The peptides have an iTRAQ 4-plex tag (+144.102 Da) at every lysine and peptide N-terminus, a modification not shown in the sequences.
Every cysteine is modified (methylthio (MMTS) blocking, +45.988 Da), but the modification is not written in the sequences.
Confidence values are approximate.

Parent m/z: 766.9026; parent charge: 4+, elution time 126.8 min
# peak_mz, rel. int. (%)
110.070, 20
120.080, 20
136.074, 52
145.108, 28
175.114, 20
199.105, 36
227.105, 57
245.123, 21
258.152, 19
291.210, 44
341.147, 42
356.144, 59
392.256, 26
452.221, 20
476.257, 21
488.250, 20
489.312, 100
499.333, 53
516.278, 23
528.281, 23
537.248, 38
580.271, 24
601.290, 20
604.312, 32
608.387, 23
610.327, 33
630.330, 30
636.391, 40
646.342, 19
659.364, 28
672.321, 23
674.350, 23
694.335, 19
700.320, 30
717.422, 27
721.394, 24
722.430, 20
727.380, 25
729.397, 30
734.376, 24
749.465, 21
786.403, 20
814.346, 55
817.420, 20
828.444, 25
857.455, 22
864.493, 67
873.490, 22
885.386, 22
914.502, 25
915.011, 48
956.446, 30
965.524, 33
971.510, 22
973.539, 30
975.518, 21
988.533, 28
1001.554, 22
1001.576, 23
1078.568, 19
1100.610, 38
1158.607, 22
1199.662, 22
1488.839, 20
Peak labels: 864.493 b(6), 356.144 int PEE, 499.333 b(3), 136.074 imm(Y), 915.011 b(13)++, 636.391 b(4), 1100.610 b(8), 630.330 int KNQD, 988.533 b(14)++, 659.364 b(14)+++, 145.108 whole tag, 734.376 y(17)+++, 1001.554 b(7), 1158.607 b(17)++, 749.465 b(5), 120.080 imm(F), 110.070 imm(H)
Assignment: ILQHIDHVVKNQDFPENYPEELV
Estimated probability: 0.90
Modified residues: only the fixed ones | Formula: C134[13C]6H214N34[15N]2O41 | Precursor error: -3.1 ppm | Explained intensity: 31% | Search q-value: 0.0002 | From protein: 2-dehydro-3-deoxyphosphooctonate aldolase (kdsA, B5EPM6) | Position in protein: 259-281 | Species: Acidithiobacillus ferrooxidans | Measured neutral mass: 3063.581 Da | Order not shown by the fragments: I1-Q3, V9-D13, P15-N17, Y18-V23

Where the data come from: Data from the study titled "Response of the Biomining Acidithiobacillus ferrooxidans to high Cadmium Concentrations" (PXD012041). Sample: Acidithiobacillus ferrooxidans ATCC 53993. Recorded for this sample: strain: ATCC 53993; material: cells; itraq mix: control (114), adapted to 100 mM CdSO4 (115), 60 min shock in 75 mM CdSO4 (116). Protease for the digest: trypsin. The measurements were made on TripleTOF 5600.